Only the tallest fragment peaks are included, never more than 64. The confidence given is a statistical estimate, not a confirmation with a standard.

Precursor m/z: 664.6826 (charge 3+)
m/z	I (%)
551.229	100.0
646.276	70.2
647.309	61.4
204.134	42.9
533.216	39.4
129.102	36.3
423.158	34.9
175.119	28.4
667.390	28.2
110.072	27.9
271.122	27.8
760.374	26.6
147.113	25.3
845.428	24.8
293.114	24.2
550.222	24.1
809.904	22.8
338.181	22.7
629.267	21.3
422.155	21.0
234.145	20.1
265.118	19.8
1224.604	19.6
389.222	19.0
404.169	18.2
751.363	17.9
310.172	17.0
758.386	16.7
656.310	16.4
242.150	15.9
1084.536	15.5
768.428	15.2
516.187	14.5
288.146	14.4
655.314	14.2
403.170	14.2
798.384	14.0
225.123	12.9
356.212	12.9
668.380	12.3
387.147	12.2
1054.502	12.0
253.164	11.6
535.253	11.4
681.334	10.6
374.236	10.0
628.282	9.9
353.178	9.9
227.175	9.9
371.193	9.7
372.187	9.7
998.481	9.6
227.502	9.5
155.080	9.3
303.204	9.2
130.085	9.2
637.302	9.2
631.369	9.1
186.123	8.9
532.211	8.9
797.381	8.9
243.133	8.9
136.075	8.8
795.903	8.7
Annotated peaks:
ion	m/z
imm(H)	110.072
y1-18	129.102
y1-17	130.085
y1	147.113
b3-18^2+	175.119
y2-18	186.123
y2	204.134
internal-AVA	242.150
b2-17	253.164
y3	303.204
y4	374.236
y7	631.369
b7	667.390
b14^2+	681.334
b16-18^2+	751.363
b16^2+	760.374
y8	768.428
b17^2+	809.904
b18^2+	845.428
b13	1224.604
Best hit: LRPTGAAPTGC[Carbamidomethyl]AAHSAVAVGK - 0.90
Monoisotopic mass: 1991.0371 Da; Precursor mass error: -5.6 ppm; Protein's organism: Bos taurus; Precursor neutral mass: 1991.026 Da

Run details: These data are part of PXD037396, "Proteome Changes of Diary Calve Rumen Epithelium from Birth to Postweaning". Origin (species): Bos taurus. The sample: strain: Holstein; material: rumen epithelium. Digestion protease: trypsin. Instrument = Q Exactive HF; fragmentation = HCD.